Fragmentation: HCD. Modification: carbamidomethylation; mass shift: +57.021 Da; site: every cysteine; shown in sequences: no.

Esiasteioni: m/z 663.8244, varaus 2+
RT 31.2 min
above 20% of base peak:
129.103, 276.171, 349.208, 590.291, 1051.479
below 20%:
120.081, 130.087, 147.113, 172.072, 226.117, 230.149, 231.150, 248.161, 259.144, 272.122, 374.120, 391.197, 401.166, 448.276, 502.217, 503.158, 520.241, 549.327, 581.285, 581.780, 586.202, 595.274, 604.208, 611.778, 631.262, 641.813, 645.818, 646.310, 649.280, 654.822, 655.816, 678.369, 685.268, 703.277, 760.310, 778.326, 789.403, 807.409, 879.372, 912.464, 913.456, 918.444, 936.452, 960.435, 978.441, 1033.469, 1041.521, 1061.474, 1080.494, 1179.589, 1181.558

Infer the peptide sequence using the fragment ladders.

The precursor ion (m/z 663.8244, charge 2+) has a neutral mass of 1325.634 Da.

y series, reading in from the C-terminus, initial value water plus a proton (19.018):
y1 147.113: +128.095 = K
y2 248.161: +101.048 = T
y3 349.208: +101.047 = T
y4 448.276: +99.068 = V
y5 549.327: +101.051 = T
y6 678.369: +129.042 = E
y7 807.409: +129.040 = E
y8 936.452: +129.043 = E
y9 1051.479: +115.027 = D
Between the last y ion and the whole peptide (MH+): 275.16 = a gap that may be F + K (this step gives no order)

With a proton (1.007) as the starting point, the b ladder from the N-terminus reads:
b2 276.171: +275.164 = a gap that may be F + K (this step gives no order)
b3 391.197: +115.026 = D
b4 520.241: +129.044 = E
b5 649.280: +129.039 = E
b6 778.326: +129.046 = E
b7 879.372: +101.046 = T
b8 978.441: +99.069 = V
From the final b ion to the whole peptide (MH+ minus water): 330.19 = unidentified residues

Reading, N- to C-terminus: <gap 275.164>DEEETVTTK (unresolved stretches are given as masses).

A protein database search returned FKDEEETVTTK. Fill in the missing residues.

FK accounts for the 275.164 gap (calc. 275.163).
The whole peptide comes to 1325.635 Da, against 1325.634 measured.

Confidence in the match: confident, 99%
Peak identities: y1 at 147.113, y2 at 248.161, y3 at 349.208, y4 at 448.276, y5 at 549.327, y6 at 678.369, y7 at 807.409, y8 at 936.452, y9 at 1051.479, y10^2+ at 590.291, b2 at 276.171, b3 at 391.197, b4 at 520.241, b5 at 649.280, b6 at 778.326, b7 at 879.372, b8 at 978.441, y1-H2O at 129.103, y1-NH3 at 130.087, y2-H2O at 230.149, y7-H2O at 789.403, y8-H2O at 918.444, y9-H2O at 1033.469, y10-H2O^2+ at 581.285, y10-NH3^2+ at 581.780, b2-NH3 at 259.144, b6-H2O at 760.310, b8-H2O at 960.435, b9-H2O at 1061.474, p-H2O^2+ at 654.822, DEE internal at 374.120, KDEE internal at 502.217, DEEE internal at 503.158, imm(F) at 120.081